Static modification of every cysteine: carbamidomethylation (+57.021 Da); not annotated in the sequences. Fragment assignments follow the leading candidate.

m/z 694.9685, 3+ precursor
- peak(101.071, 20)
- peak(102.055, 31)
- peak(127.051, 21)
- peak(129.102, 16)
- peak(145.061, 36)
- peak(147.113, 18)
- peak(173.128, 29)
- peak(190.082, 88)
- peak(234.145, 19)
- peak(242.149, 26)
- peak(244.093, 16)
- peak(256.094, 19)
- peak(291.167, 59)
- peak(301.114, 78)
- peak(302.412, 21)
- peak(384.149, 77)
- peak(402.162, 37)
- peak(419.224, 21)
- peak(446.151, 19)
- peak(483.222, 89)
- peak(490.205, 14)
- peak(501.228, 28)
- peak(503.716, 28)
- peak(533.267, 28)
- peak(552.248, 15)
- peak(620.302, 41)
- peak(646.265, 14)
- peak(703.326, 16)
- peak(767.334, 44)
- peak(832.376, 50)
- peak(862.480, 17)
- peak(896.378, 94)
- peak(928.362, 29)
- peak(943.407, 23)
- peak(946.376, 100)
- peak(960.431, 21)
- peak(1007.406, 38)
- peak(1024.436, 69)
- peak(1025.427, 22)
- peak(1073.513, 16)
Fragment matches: 946.376 -> b9, 896.378 -> y8, 483.222 -> b5-H2O, 301.114 -> b3, 384.149 -> b4-H2O, 1024.436 -> y9, 291.167 -> y3, 832.376 -> y8-CH4SO, 767.334 -> y7, 620.302 -> y6, 1007.406 -> y9-NH3, 402.162 -> b4, 145.061 -> a2, 102.055 -> Imm-E, 928.362 -> b9-H2O, 501.228 -> b5, 533.267 -> y5, 503.716 -> y9-H2O++, 242.149 -> int LQ, 419.224 -> y4, 101.071 -> Imm-Q, 446.151 -> int SDNE, 234.145 -> y2, 147.113 -> y1, 244.093 -> int DQ, 129.102 -> y1-H2O
Possible sequences:
1. GDQTVSDNELQEM(ox)SNQGSK	high, 99%
Modifications: oxidation on M13
Monoisotopic mass: 2081.8808 Da
Backbone bonds with an ion: 13 of 18
Species: Homo sapiens

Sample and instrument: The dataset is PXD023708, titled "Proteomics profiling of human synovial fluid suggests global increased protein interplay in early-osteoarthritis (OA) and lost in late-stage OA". This sample is of Homo sapiens origin. Sample details: material: synovial fluid; clinical group: knee osteoarthritis. Cleaved with trypsin. Recorded with HCD fragmentation (instrument: Q Exactive HF-X).